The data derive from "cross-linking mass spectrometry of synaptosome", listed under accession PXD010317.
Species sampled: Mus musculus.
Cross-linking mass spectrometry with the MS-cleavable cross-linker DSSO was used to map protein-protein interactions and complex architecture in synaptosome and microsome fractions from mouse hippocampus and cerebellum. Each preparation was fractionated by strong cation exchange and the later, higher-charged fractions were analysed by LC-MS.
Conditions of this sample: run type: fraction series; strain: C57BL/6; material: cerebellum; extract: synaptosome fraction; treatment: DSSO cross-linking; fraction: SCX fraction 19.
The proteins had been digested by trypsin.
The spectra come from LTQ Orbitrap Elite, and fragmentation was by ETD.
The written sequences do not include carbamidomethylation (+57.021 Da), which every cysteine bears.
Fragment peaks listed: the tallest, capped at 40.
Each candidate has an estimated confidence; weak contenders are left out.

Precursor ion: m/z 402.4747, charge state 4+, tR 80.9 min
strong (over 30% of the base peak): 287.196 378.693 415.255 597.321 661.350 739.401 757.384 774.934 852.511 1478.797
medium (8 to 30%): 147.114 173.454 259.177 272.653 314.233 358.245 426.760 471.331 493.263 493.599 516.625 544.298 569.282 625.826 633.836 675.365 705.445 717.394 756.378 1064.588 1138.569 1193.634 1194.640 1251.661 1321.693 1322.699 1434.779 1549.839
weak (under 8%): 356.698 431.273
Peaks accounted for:
* 147.114 = y(1) +K
* 431.273 = y(3) +QR
* 287.196 = z(2) +RK
* 415.255 = z(3) +Q
* 544.298 = z(4) +E
* 272.653 = z(4)(2+)
* 756.378 = z(6) +DP
* 378.693 = z(6)(2+)
* 569.282 = z(9)(2+) +HPF
* 625.826 = z(10)(2+) +L
* 675.365 = z(11)(2+) +V
* 259.177 = c(2) +LQ
* 358.245 = c(3) +V
* 471.331 = c(4) +L
* 705.445 = c(6) +HP
* 852.511 = c(7) +F
* 426.760 = c(7)(2+)
* 1064.588 = c(9) +DP
* 1193.634 = c(10) +E
* 597.321 = c(10)(2+)
* 1321.693 = c(11) +Q
* 661.350 = c(11)(2+)
* 739.401 = c(12)(2+) +R
* 757.384 = z(6)+H
* 1138.569 = z(9)+H
Top candidate: LQVLHPFDPEQRK (0.99)
PTMs: none
Formula: C73H115N21O20
Precursor error: +4.3 ppm
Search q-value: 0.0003
Protein match: E3 ubiquitin-protein ligase makorin-2 (Mkrn2, Q9ERV1)
Residues: 198-210
Stretches of unproven order: L1-Q2, H5-P6, D8-P9